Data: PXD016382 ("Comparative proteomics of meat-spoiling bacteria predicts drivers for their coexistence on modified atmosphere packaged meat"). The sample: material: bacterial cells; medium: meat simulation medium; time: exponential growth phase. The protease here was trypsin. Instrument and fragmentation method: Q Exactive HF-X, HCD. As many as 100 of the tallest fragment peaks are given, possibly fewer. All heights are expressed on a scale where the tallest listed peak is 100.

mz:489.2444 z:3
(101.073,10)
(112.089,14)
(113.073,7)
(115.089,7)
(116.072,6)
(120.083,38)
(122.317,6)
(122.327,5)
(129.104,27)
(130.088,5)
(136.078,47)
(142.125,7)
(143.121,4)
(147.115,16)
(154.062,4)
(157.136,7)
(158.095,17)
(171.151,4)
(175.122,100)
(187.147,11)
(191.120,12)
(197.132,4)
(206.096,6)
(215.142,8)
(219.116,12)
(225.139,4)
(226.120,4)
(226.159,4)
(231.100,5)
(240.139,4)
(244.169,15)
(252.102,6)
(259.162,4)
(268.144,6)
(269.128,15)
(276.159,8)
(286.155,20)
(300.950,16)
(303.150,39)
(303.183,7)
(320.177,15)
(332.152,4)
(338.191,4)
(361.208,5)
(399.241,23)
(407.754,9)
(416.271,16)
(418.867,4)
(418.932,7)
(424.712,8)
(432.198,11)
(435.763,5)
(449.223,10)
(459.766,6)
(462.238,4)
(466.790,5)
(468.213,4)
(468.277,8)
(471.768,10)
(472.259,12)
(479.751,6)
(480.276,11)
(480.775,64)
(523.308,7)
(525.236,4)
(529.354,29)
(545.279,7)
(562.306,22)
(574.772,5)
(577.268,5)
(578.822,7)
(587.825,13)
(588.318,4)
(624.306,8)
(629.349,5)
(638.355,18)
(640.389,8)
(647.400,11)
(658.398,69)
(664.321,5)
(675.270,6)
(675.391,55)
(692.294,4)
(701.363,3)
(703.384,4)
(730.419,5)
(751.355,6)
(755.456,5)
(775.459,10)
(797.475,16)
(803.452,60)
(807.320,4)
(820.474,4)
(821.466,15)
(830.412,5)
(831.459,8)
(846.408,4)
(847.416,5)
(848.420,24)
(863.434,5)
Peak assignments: 112.089: imm. R-NH3, 120.083: imm. F, 158.095: y1-NH3, 175.122: y1, 191.120: a2, 219.116: b2, 286.155: y2-H2O, 399.241: b4-H2O, 462.238: y4, 468.213: y8^2, 525.236: y9^2, 574.772: y10^2, 577.268: y5, 624.306: y11^2, 675.270: y6-NH3, 692.294: y6, 807.320: y7
Assignment: FAVVNKDDN[+0.9840]ASER [0.98]
Chemical formula: C61H96N18O24
Error: +18.3 ppm
Intensity explained: 22%
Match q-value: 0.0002
Precursor neutral mass: 1464.711 Da
Order not shown by the fragments: F1-A2, A10-E12